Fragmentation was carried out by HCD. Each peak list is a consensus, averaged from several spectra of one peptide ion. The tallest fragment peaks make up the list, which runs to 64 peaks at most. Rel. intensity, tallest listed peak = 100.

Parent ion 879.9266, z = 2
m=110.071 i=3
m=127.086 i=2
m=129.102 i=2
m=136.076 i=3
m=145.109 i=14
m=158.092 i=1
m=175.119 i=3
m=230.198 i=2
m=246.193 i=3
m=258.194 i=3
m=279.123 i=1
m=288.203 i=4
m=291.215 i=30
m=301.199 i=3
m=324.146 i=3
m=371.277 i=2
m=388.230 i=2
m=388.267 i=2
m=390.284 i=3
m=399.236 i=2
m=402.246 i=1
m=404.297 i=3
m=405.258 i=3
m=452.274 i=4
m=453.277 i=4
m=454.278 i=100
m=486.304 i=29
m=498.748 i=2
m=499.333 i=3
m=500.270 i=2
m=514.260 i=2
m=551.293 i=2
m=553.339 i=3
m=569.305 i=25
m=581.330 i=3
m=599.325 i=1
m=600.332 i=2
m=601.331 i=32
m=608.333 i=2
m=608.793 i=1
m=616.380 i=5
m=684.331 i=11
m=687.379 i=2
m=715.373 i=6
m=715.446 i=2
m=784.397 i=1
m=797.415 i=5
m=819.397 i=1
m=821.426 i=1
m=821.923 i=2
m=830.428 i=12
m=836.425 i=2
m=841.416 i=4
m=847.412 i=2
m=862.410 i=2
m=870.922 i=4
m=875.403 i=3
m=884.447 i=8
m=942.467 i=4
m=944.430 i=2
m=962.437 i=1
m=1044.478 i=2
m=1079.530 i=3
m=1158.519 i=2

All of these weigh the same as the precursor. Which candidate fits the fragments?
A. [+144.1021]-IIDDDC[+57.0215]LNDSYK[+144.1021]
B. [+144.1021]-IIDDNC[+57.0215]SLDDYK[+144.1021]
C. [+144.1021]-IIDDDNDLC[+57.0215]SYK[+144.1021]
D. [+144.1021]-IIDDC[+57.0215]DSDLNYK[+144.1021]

B, which is [+144.1021]-IIDDNC[+57.0215]SLDDYK[+144.1021].

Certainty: almost certain
What each peak is:
* 454.278 = y2
* 601.331 = b4
* 291.215 = y1
* 486.304 = b3
* 569.305 = y3
* 145.109 = whole tag
* 684.331 = y4
* 884.447 = y6
* 715.373 = b5
* 797.415 = y5
* 870.922 = precursor-H2O++
* 875.403 = b6
* 258.194 = b1
* 136.076 = immonium Y
* 847.412 = a6
* 687.379 = a5
* 1044.478 = y7
* 1158.519 = y8
* 230.198 = a1
* 371.277 = b2
* 944.430 = b7-H2O
* 551.293 = y3-H2O
* 962.437 = b7